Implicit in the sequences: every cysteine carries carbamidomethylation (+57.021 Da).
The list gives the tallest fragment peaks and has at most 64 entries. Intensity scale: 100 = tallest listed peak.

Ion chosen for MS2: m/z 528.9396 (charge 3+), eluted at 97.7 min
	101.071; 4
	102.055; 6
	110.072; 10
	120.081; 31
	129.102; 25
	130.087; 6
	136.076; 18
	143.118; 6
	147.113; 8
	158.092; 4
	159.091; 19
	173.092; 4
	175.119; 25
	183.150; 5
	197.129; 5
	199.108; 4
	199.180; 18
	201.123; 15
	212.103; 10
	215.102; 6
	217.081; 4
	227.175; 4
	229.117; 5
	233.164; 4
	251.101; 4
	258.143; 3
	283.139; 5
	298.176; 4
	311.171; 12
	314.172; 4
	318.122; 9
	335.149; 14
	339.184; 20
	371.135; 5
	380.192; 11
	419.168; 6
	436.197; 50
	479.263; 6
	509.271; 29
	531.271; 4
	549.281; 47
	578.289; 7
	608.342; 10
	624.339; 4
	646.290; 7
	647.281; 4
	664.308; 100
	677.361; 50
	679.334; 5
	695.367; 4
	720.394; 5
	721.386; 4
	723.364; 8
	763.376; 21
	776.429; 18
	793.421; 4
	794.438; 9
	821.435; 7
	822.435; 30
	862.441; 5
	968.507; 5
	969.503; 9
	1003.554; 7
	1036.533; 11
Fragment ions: 175.119 [y1 +R] | 335.149 [y2 +C] | 436.197 [y3 +T] | 549.281 [y4 +L] | 664.308 [y5 +D] | 763.376 [y6 +V] | 862.441 [y7 +V] | 197.129 [b2 +VP] | 298.176 [b3 +T] | 509.271 [b5 +PN] | 608.342 [b6 +V] | 723.364 [b7 +S(fo)] | 822.435 [b8 +V] | 1036.533 [b10 +VD] | 158.092 [y1-17] | 318.122 [y2-17] | 419.168 [y3-17] | 531.271 [y4-18] | 647.281 [y5-17] | 695.367 [a7] | 794.438 [a8] | 199.108 [internal PT] | 201.123 [internal DL-28] | 212.103 [internal PN] | 215.102 [internal VS(fo)] | 229.117 [internal DL] | 311.171 [internal PNV] | 314.172 [internal VS(fo)V] | 624.339 [internal PNVS(fo)VV]
Assignment: VPTPNVS(fo)VVDLTCR 90%
Modifications: formylation on S7 | Formula: C67H113N19O23S | Intensity explained: 57% | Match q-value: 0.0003 | Stretches of unproven order: V1-P2, P4-N5

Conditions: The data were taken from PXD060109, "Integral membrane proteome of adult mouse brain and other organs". Organism of origin: Mus musculus. Sample conditions: genotype: wild type; material: skeletal muscle; extract: integral membrane fraction (carbonate-extracted); time: adult. The sample was digested using trypsin.